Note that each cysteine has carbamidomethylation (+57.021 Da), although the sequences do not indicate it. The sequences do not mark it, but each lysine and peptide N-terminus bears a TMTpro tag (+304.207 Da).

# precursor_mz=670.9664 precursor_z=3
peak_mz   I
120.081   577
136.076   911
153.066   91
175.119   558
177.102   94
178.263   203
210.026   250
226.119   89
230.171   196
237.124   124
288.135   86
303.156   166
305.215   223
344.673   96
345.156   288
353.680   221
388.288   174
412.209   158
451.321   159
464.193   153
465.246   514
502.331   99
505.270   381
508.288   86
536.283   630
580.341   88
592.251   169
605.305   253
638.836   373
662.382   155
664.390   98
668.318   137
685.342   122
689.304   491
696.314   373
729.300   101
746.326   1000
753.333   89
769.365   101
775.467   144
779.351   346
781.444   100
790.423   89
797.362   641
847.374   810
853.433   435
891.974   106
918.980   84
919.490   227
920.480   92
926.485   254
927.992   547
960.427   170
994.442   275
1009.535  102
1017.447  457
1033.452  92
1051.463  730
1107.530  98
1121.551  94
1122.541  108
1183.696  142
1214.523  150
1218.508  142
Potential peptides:
1) CACTYGFTGPQCER 0.99
PTMs: only the fixed ones
Elemental formula: C77[13C]7H128N22[15N]2O27S3
Intensity explained: 61%
Bonds covered: 12 of 13
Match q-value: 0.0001
Protein match: Fibrillin-1 (Fbn1, Q61554)
Location: 166-179
What each peak is: 175.119: y1, 464.193: y3, 592.251: y4, 689.304: y5, 345.156: y5(2+), 746.326: y6, 847.374: y7, 994.442: y8, 1051.463: y9, 1214.523: y10, 465.246: b1, 536.283: b2, 696.314: b3, 797.362: b4, 960.427: b5, 1017.447: b6, 729.300: y6-NH3, 1033.452: y9-H2O, 779.351: b4-H2O, 508.288: a2, 668.318: a3, 769.365: a4, 226.119: int. PQ, 120.081: imm F, 136.076: imm Y, 305.215: intact tag
Another precursor seems to contribute: QASALIDRPAPHFER, 3+, precursor 671.37. Ions: 662.382: b4, 685.342: y5, 775.467: b5, 853.433: y7, 1009.535: y8

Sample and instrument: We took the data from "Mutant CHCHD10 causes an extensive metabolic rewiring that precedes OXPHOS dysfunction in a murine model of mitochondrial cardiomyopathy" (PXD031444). The sample under study is from Mus musculus. Sample details: material: heart. Proteins were proteolysed with trypsin. Mass spectrometer: Orbitrap Fusion Lumos. Fragmentation method: HCD.